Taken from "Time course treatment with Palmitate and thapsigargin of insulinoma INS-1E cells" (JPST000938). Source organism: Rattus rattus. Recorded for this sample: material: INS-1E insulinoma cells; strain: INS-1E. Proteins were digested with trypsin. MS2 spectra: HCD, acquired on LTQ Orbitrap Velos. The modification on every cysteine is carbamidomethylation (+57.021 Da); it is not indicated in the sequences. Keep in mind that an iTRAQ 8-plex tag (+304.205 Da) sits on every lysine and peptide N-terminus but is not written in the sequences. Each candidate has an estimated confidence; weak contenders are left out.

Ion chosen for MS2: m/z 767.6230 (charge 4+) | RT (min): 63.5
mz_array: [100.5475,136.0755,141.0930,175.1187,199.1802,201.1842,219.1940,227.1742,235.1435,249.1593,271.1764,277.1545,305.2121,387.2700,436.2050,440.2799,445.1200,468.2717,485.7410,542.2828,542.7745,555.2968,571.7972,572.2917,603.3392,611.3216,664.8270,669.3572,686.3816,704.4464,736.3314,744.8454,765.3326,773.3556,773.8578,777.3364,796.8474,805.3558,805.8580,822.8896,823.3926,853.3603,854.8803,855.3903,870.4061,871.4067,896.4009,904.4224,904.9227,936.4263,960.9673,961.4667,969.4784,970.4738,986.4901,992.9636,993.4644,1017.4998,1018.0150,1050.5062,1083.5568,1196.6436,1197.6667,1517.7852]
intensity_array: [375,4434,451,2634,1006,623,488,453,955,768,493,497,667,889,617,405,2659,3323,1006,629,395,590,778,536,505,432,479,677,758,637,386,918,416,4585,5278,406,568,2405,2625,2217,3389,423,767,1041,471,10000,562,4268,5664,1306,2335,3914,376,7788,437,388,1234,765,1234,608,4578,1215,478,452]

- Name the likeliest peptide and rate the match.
  * YSNSDVIIYVGCGERGNEM[+15.9949]SEVLR, 99%

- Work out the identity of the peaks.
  {"136.08": "Y immonium", "175.12": "y1", "199.18": "int II-CO", "227.17": "int II", "249.16": "int IY-CO", "271.18": "y2-NH3", "277.15": "int IY", "305.21": "whole tag", "387.27": "y3", "440.28": "a1", "468.27": "b1", "603.34": "y5", "669.36": "b3", "686.38": "y6-CH4SO", "773.36": "y14-CH4SO++", "773.86": "y14-CH4SO++ 13C", "796.85": "y14-NH3++", "805.36": "y14++", "805.86": "y14++ 13C", "822.89": "y15-CH4SO++", "823.39": "y15-CH4SO++ 13C", "854.88": "y15++", "855.39": "y15++ 13C", "871.41": "b5", "904.42": "y16-CH4SO++", "904.92": "y16-CH4SO++ 13C", "936.43": "y16++", "960.97": "y17-CH4SO++", "961.47": "y17-CH4SO++ 13C", "970.47": "b6", "986.49": "y9-CH4SO", "992.96": "y17++", "993.46": "y8", "1083.56": "b7", "1196.64": "b8", "1197.67": "b8 13C"}

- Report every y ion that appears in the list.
  y1, y3, y5, y8, y14, y15, y16 and y17.

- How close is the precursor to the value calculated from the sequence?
  With a calculated m/z of 767.6246, the error comes to -2.1 ppm.